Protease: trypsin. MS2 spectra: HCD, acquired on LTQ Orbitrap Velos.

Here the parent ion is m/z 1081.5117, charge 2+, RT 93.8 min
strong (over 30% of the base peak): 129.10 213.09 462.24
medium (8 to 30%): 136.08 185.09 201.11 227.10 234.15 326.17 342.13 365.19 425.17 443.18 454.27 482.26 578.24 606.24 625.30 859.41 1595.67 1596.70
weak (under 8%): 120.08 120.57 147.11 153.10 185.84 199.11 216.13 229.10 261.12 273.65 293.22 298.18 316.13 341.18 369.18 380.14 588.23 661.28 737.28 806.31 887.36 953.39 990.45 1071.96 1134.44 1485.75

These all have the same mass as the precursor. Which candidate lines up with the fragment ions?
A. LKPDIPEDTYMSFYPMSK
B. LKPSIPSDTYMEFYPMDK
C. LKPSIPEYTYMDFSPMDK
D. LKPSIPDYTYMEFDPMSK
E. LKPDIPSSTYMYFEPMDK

(A)

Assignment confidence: almost certain
Assignments:
147.11 y1
234.15 y2
365.19 y3
462.24 y4
625.30 y5
859.41 y7
990.45 y8
1595.67 y13
454.27 b4
129.10 y1-H2O
216.13 y2-H2O
316.13 int(PMS)
326.17 int(PDI)
341.18 int(KPD)
342.13 int(PED)
443.18 int(PEDT)
606.24 int(PEDTY)
737.28 int(PEDTYM)
120.08 immonium F
136.08 immonium Y